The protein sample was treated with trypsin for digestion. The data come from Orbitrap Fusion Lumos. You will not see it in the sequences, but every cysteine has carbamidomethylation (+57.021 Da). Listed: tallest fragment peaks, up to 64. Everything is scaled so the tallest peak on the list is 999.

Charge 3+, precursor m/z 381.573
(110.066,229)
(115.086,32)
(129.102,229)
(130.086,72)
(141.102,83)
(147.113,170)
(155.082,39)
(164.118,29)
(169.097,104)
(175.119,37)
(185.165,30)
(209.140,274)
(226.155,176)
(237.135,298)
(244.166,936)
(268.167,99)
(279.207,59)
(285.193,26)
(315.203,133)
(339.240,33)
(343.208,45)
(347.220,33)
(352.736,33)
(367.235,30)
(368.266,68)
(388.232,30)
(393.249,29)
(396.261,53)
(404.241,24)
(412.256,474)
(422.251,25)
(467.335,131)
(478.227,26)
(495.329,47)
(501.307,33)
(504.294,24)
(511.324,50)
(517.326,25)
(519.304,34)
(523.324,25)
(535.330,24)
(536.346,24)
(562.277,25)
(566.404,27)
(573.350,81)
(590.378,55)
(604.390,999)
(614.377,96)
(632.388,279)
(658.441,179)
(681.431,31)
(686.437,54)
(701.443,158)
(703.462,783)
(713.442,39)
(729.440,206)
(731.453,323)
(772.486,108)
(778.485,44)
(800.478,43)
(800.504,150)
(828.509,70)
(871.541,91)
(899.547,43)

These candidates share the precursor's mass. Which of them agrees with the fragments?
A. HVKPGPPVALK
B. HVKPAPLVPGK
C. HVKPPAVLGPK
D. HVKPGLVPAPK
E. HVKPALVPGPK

Option: D; peptide: HVKPGLVPAPK. b and y ions with a match: 5 for A, 4 for B, 7 for C, 13 for D and 6 for E.

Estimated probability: 0.99
Annotation:
604.390	a6
244.166	y2
703.462	a7
412.256	y4
731.453	b7
237.135	b2
632.388	b6
209.140	a2
129.102	y1-18
110.066	b2-18^2
226.155	y2-18
147.113	y1
315.203	y3
169.097	int PA
268.167	int PGL
614.377	b6-18
141.102	int PA-28
130.086	y1-17
828.509	b8
396.261	int KPGL
511.324	y5
778.485	y8
899.547	b9
713.442	b7-18
155.082	int PG
519.304	b5
347.220	b3-18
681.431	y7
367.235	int PGLV